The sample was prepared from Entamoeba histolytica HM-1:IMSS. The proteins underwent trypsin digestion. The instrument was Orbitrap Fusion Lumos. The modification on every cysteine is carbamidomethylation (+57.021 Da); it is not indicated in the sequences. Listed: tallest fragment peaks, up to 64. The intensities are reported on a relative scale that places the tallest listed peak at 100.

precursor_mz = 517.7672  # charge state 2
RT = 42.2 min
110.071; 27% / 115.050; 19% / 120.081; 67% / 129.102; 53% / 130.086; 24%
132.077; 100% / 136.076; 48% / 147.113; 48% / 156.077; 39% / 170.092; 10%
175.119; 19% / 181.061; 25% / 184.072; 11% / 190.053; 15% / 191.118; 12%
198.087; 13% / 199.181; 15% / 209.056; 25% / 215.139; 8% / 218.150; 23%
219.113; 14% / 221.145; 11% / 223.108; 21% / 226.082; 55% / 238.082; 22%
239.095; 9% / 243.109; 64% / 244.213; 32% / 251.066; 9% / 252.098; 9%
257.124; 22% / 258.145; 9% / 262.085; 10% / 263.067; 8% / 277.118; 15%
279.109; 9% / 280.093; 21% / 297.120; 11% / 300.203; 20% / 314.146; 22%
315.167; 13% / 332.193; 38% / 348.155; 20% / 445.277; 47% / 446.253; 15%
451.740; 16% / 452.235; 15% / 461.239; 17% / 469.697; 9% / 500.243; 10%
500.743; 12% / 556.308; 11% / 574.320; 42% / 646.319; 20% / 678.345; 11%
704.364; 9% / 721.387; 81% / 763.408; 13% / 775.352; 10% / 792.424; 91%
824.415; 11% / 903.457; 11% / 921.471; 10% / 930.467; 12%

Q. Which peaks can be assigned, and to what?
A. 147.11 y1 +K | 218.15 y2 +A | 332.19 y3 +N | 445.28 y4 +L | 574.32 y5 +E | 721.39 y6 +F | 792.42 y7 +A | 243.11 b2 +NQ | 314.15 b3 +A | 129.10 y1-H2O | 130.09 y1-NH3 | 315.17 y3-NH3 | 556.31 y5-H2O | 704.36 y6-NH3 | 903.46 y8-NH3 | 451.74 y8-H2O²⁺ | 452.24 y8-NH3²⁺ | 226.08 b2-NH3 | 297.12 b3-NH3 | 191.12 int AF-CO | 219.11 int AF | 277.12 int FE | 348.16 int AFE | 461.24 int AFEL | 120.08 immonium F

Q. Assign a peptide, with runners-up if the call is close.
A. NQAFELNAK
How sure: 99%

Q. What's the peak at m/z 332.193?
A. The ion y3 accounts for m/z 332.193: the last 3 residues (NAK), charge 1+.